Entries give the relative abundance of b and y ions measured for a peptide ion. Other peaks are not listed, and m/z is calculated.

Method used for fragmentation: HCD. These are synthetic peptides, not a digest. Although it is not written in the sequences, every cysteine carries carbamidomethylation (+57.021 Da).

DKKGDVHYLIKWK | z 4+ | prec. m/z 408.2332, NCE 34
<peak mz="147.113" i="43.7"/> y1
<peak mz="215.126" i="2.3"/> b4 2+
<peak mz="231.147" i="4.6"/> y3 2+
<peak mz="244.129" i="10.3"/> b2
<peak mz="260.805" i="4.6"/> b7 3+
<peak mz="272.640" i="9.2"/> b5 2+
<peak mz="287.689" i="5.7"/> y4 2+
<peak mz="329.864" i="21.8"/> y7 3+
<peak mz="333.192" i="100.0"/> y2
<peak mz="344.231" i="4.6"/> y5 2+
<peak mz="362.887" i="37.9"/> y8 3+
<peak mz="372.224" i="4.6"/> b3
<peak mz="390.704" i="82.8"/> b7 2+
<peak mz="401.229" i="4.6"/> y9 3+
<peak mz="420.236" i="5.7"/> y10 3+
<peak mz="425.763" i="12.6"/> y6 2+
<peak mz="429.246" i="9.2"/> b4
<peak mz="461.287" i="32.2"/> y3
<peak mz="462.935" i="8.0"/> y11 3+
<peak mz="472.235" i="44.8"/> b8 2+
<peak mz="494.292" i="23.0"/> y7 2+
<peak mz="505.633" i="2.3"/> y12 3+
<peak mz="528.777" i="14.9"/> b9 2+
<peak mz="543.827" i="4.6"/> y8 2+
<peak mz="544.273" i="10.3"/> b5
<peak mz="574.371" i="25.3"/> y4
<peak mz="585.319" i="2.3"/> b10 2+
<peak mz="629.851" i="4.6"/> y10 2+
<peak mz="643.341" i="2.3"/> b6
<peak mz="687.455" i="10.3"/> y5
<peak mz="780.400" i="4.6"/> b7
<peak mz="850.519" i="5.7"/> y6
<peak mz="943.463" i="1.1"/> b8

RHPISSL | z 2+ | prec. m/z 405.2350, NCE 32
<peak mz="110.071" i="17.0"/> immonium H
<peak mz="132.102" i="39.0"/> y1
<peak mz="219.134" i="43.0"/> y2
<peak mz="252.656" i="19.0"/> b4 2+
<peak mz="294.167" i="100.0"/> b2
<peak mz="296.172" i="19.0"/> b5 2+
<peak mz="306.166" i="6.0"/> y3
<peak mz="339.688" i="4.0"/> b6 2+
<peak mz="391.220" i="12.0"/> b3
<peak mz="504.304" i="37.0"/> b4
<peak mz="516.303" i="3.0"/> y5
<peak mz="591.336" i="20.0"/> b5
<peak mz="678.368" i="18.0"/> b6

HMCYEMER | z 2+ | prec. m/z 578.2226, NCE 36
<peak mz="175.119" i="40.0"/> y1
<peak mz="269.107" i="45.0"/> b2
<peak mz="304.162" i="3.0"/> y2
<peak mz="429.137" i="2.0"/> b3
<peak mz="435.202" i="17.0"/> y3
<peak mz="564.245" i="9.0"/> y4
<peak mz="592.201" i="3.0"/> b4
<peak mz="721.243" i="6.0"/> b5
<peak mz="727.308" i="25.0"/> y5
<peak mz="852.284" i="2.0"/> b6
<peak mz="887.339" i="100.0"/> y6
<peak mz="1018.379" i="92.0"/> y7

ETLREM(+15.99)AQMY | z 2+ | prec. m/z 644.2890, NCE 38
<peak mz="182.081" i="100.0"/> y1
<peak mz="231.098" i="10.0"/> b2
<peak mz="313.122" i="27.0"/> y2
<peak mz="500.283" i="18.0"/> b4
<peak mz="629.325" i="14.0"/> b5
<peak mz="776.361" i="24.0"/> b6
<peak mz="847.398" i="51.0"/> b7
<peak mz="975.456" i="65.0"/> b8
<peak mz="1106.497" i="4.0"/> b9

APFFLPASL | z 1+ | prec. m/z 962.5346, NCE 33
<peak mz="132.102" i="2.0"/> y1
<peak mz="169.097" i="61.0"/> b2
<peak mz="219.134" i="16.0"/> y2
<peak mz="290.171" i="6.0"/> y3
<peak mz="316.166" i="84.0"/> b3
<peak mz="387.224" i="78.0"/> y4
<peak mz="463.234" i="100.0"/> b4
<peak mz="500.308" i="17.0"/> y5
<peak mz="576.318" i="30.0"/> b5
<peak mz="673.371" i="4.0"/> b6
<peak mz="744.408" i="2.0"/> b7

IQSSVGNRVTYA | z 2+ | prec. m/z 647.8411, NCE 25
<peak mz="242.150" i="97.0"/> b2
<peak mz="253.118" i="33.0"/> y2
<peak mz="329.182" i="17.0"/> b3
<peak mz="354.166" i="9.0"/> y3
<peak mz="416.214" i="4.0"/> b4
<peak mz="421.728" i="1.0"/> b8 2+
<peak mz="453.234" i="2.0"/> y4
<peak mz="471.262" i="4.0"/> b9 2+
<peak mz="515.282" i="5.0"/> b5
<peak mz="521.786" i="11.0"/> b10 2+
<peak mz="527.270" i="2.0"/> y10 2+
<peak mz="591.299" i="12.0"/> y11 2+
<peak mz="603.317" i="7.0"/> b11 2+
<peak mz="609.336" i="3.0"/> y5
<peak mz="723.378" i="5.0"/> y6
<peak mz="780.400" i="39.0"/> y7
<peak mz="842.448" i="3.0"/> b8
<peak mz="879.468" i="11.0"/> y8
<peak mz="941.516" i="9.0"/> b9
<peak mz="966.500" i="16.0"/> y9
<peak mz="1042.564" i="15.0"/> b10
<peak mz="1053.532" i="100.0"/> y10
<peak mz="1181.591" i="3.0"/> y11

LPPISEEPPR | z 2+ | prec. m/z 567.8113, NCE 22
<peak mz="211.144" i="36.0"/> b2
<peak mz="308.197" i="3.0"/> b3
<peak mz="369.224" i="7.0"/> y3
<peak mz="421.281" i="4.0"/> b4
<peak mz="462.743" i="27.0"/> y8 2+
<peak mz="498.267" i="3.0"/> y4
<peak mz="508.313" i="1.0"/> b5
<peak mz="511.269" i="100.0"/> y9 2+
<peak mz="627.310" i="3.0"/> y5
<peak mz="637.356" i="2.0"/> b6
<peak mz="714.342" i="10.0"/> y6
<peak mz="766.398" i="5.0"/> b7
<peak mz="827.426" i="3.0"/> y7
<peak mz="924.479" i="89.0"/> y8
<peak mz="1021.531" i="2.0"/> y9

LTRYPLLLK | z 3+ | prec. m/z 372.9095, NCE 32
<peak mz="147.113" i="100.0"/> y1
<peak mz="187.144" i="8.0"/> y3 2+
<peak mz="215.139" i="3.0"/> b2
<peak mz="260.197" i="65.0"/> y2
<peak mz="267.655" i="8.0"/> b4 2+
<peak mz="292.213" i="3.0"/> y5 2+
<peak mz="316.182" i="20.0"/> b5 2+
<peak mz="371.240" i="51.0"/> b3
<peak mz="372.724" i="2.0"/> b6 2+
<peak mz="373.281" i="32.0"/> y3
<peak mz="451.795" i="5.0"/> y7 2+
<peak mz="486.365" i="10.0"/> y4
<peak mz="502.319" i="30.0"/> y8 2+
<peak mz="534.303" i="49.0"/> b4
<peak mz="583.418" i="6.0"/> y5
<peak mz="631.356" i="56.0"/> b5
<peak mz="744.440" i="75.0"/> b6
<peak mz="857.524" i="17.0"/> b7

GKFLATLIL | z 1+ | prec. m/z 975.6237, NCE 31
<peak mz="186.124" i="31.0"/> b2
<peak mz="245.186" i="9.0"/> y2
<peak mz="333.192" i="27.0"/> b3
<peak mz="446.276" i="40.0"/> b4
<peak mz="517.313" i="51.0"/> b5
<peak mz="618.361" i="51.0"/> b6
<peak mz="731.445" i="100.0"/> b7
<peak mz="844.529" i="56.0"/> b8

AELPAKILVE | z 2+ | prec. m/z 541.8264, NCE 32
<peak mz="148.060" i="25.0"/> y1
<peak mz="201.087" i="100.0"/> b2
<peak mz="247.129" i="15.0"/> y2
<peak mz="314.171" i="10.0"/> b3
<peak mz="385.245" i="46.0"/> y7 2+
<peak mz="411.224" i="2.0"/> b4
<peak mz="441.787" i="4.0"/> y8 2+
<peak mz="601.392" i="7.0"/> y5
<peak mz="610.356" i="2.0"/> b6
<peak mz="672.429" i="9.0"/> y6
<peak mz="723.440" i="13.0"/> b7
<peak mz="769.482" i="60.0"/> y7
<peak mz="836.524" i="15.0"/> b8
<peak mz="882.566" i="6.0"/> y8
<peak mz="935.592" i="2.0"/> b9

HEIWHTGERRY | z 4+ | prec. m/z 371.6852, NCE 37
<peak mz="182.081" i="5.0"/> y1
<peak mz="247.645" i="12.0"/> y3 2+
<peak mz="267.109" i="100.0"/> b2
<peak mz="306.823" i="6.0"/> y7 3+
<peak mz="312.167" i="1.0"/> y4 2+
<peak mz="338.182" i="22.0"/> y2
<peak mz="340.677" i="10.0"/> y5 2+
<peak mz="352.169" i="3.0"/> b5 2+
<peak mz="380.193" i="31.0"/> b3
<peak mz="391.201" i="53.0"/> y6 2+
<peak mz="459.731" i="29.0"/> y7 2+
<peak mz="494.283" i="6.0"/> y3
<peak mz="552.770" i="12.0"/> y8 2+
<peak mz="566.272" i="3.0"/> b4
<peak mz="609.312" i="2.0"/> y9 2+
<peak mz="680.347" i="3.0"/> y5
<peak mz="781.395" i="3.0"/> y6

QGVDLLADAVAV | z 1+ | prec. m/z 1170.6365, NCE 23
<peak mz="400.183" i="2.0"/> b4
<peak mz="513.267" i="3.0"/> b5
<peak mz="626.351" i="11.0"/> b6
<peak mz="658.377" i="2.0"/> y7
<peak mz="697.388" i="11.0"/> b7
<peak mz="771.461" i="1.0"/> y8
<peak mz="812.415" i="18.0"/> b8
<peak mz="883.452" i="49.0"/> b9
<peak mz="886.488" i="1.0"/> y9
<peak mz="982.520" i="100.0"/> b10
<peak mz="1053.557" i="49.0"/> b11